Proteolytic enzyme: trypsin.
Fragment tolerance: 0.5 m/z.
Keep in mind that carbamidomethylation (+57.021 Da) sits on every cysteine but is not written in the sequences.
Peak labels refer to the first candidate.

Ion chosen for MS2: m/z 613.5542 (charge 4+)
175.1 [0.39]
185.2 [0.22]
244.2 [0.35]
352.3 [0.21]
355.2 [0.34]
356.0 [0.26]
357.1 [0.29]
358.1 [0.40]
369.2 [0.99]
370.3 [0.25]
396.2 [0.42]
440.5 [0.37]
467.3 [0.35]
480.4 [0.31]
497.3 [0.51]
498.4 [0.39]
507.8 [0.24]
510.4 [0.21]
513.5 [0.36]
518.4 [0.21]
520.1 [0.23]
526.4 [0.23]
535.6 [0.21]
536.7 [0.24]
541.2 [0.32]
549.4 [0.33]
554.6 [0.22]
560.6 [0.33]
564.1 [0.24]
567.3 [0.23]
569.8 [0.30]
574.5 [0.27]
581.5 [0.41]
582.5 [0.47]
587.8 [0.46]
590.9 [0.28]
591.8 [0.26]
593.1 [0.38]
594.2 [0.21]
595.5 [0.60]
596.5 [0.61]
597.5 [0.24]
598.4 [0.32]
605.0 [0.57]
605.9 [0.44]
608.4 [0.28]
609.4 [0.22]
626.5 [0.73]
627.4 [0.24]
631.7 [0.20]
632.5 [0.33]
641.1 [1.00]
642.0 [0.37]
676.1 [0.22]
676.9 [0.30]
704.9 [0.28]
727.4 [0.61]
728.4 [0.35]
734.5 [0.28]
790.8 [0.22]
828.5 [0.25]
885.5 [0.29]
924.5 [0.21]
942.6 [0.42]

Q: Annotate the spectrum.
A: 175.1 -> y1, 185.2 -> y3++, 352.3 -> y3-NH3, 369.2 -> y3, 370.3 -> y3 isotope, 440.5 -> b8++, 497.3 -> y4, 608.4 -> b5, 626.5 -> y5, 627.4 -> y5 isotope, 641.1 -> b13++, 704.9 -> b15++, 727.4 -> y6, 728.4 -> y6 isotope, 828.5 -> y7, 885.5 -> y8, 924.5 -> y9-H2O, 942.6 -> y9

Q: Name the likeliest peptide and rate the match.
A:
  HRGEKEAAGTTAAAGTGGTTEQPPR, probability 0.99

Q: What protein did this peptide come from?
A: U4/U6.U5 tri-snRNP-associated protein 1 (Sart1, Q9Z315), residues 7 to 31.

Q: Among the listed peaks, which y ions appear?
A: y1, y3, y4, y5, y6, y7, y8 and y9.

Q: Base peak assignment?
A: What appears at m/z 641.1 is b13++, namely the first 13 residues (HRGEKEAAGTTAA), charge 2+.